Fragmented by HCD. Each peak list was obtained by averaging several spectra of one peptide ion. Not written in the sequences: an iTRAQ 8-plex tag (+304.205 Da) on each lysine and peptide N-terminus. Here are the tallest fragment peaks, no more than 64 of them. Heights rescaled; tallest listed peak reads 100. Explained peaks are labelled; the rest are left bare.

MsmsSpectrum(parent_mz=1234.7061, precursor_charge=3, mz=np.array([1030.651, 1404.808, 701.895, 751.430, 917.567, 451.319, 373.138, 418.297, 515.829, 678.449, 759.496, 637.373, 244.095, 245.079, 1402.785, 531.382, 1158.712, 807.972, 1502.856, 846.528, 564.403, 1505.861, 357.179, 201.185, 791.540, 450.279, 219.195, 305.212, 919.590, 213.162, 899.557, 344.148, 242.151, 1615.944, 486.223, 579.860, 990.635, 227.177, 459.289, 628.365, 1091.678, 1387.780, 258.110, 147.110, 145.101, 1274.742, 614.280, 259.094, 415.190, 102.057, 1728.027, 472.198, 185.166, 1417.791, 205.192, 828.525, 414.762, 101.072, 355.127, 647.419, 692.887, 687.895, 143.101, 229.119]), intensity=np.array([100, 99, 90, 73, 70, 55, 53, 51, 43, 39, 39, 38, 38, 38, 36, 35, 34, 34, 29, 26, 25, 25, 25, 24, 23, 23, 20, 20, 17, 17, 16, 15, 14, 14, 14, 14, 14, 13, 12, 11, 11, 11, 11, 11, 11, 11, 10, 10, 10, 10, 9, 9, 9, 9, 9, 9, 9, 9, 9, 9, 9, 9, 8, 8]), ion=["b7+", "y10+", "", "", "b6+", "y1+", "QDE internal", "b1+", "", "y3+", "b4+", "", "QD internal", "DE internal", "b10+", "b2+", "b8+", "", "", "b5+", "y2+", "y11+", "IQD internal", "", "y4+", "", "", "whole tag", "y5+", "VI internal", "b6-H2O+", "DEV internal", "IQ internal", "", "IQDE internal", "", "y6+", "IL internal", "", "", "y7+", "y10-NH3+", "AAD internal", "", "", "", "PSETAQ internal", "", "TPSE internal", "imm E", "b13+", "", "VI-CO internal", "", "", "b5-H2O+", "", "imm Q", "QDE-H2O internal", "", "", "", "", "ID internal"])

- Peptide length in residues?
  Its length is 29 residues.

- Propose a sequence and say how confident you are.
  IIDLSAIQDEVILVAADLTPSETAQLNLK, high, 99%

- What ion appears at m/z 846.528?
  m/z 846.528 is assigned as b5+, that is, the first 5 residues (IIDLS), charge 1+.

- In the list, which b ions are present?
  b1, b2, b4, b5, b6, b7, b8, b10 and b13.

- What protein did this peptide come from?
  Phosphoenolpyruvate-protein phosphotransferase (ptsI, P08839), residues 146 to 174.